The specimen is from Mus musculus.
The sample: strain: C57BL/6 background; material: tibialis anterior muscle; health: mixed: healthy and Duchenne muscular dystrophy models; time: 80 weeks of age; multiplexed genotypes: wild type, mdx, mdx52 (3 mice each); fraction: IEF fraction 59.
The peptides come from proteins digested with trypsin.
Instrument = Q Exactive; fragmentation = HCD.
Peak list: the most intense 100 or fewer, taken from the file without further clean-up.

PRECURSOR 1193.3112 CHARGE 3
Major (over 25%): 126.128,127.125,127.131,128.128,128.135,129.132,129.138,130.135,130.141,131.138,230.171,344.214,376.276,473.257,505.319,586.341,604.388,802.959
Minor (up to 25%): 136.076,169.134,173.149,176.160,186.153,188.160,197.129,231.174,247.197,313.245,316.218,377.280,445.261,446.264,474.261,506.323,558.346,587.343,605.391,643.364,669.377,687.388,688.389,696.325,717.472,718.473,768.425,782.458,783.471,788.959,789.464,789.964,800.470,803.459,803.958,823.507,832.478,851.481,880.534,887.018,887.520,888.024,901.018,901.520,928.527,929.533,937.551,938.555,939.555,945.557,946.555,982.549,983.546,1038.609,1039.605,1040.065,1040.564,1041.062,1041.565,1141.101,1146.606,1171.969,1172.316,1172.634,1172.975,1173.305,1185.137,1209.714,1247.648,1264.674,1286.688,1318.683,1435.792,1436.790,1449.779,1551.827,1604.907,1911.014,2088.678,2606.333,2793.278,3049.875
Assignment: [TMT6plex]-NEITLQW[Dioxidation]TK[TMT6plex]PVYDGGSM[Oxidation]ITGYIVEK[TMT6plex]
Chance of being right: 90%
Modifications: a TMT 6/10/11-plex tag on the N-terminus, dioxidation on W7, a TMT 6/10/11-plex tag on K9, oxidation on M17 and a TMT 6/10/11-plex tag on K25 | Formula: C153[13C]12H260N33[15N]3O49S | Calculated monoisotopic mass: 3576.8994 Da | Error: +3.4 ppm | Share of listed intensity explained: 86% | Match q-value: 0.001 | Protein's organism: Mus musculus | Order taken from the database: G14-I18
Ions assigned: 376.276 y_1, 505.319 y_2, 604.388 y_3, 717.472 y_4, 880.534 y_5, 937.551 y_6, 1038.609 y_7, 344.214 b_1, 473.257 b_2, 586.341 b_3, 687.388 b_4, 800.470 b_5, 928.527 b_6, 1146.606 b_7, 1247.648 b_8, 1604.907 b_9, 802.959 b_9++, 851.481 b_10++, 901.018 b_11++, 982.549 b_12++, 1040.065 b_13++, 669.377 b_4-H2O, 782.458 b_5-H2O, 316.218 a_1, 445.261 a_2, 558.346 a_3, 1171.969 parent-CH4SO+++, 169.134 internal PV-CO, 197.129 internal PV, 136.076 imm Y, 230.171 whole tag, 126.128 reporter, 127.125 reporter, 127.131 reporter, 128.128 reporter, 128.135 reporter, 129.132 reporter, 129.138 reporter, 130.135 reporter, 130.141 reporter, 131.138 reporter, 231.174 whole tag iso1, 377.280 y_1 iso1, 446.264 a_2 iso1, 474.261 b_2 iso1, 506.323 y_2 iso1, 587.343 b_3 iso1, 605.391 y_3 iso1, 688.389 b_4 iso1, 718.473 y_4 iso1, 803.459 b_9++ iso1, 803.958 b_9++ iso2, 901.520 b_11++ iso1, 929.533 b_6 iso1, 938.555 y_6 iso1, 939.555 y_6 iso2, 1039.605 y_7 iso1, 1040.564 b_13++ iso1, 1041.062 b_13++ iso2, 1041.565 b_13++ iso3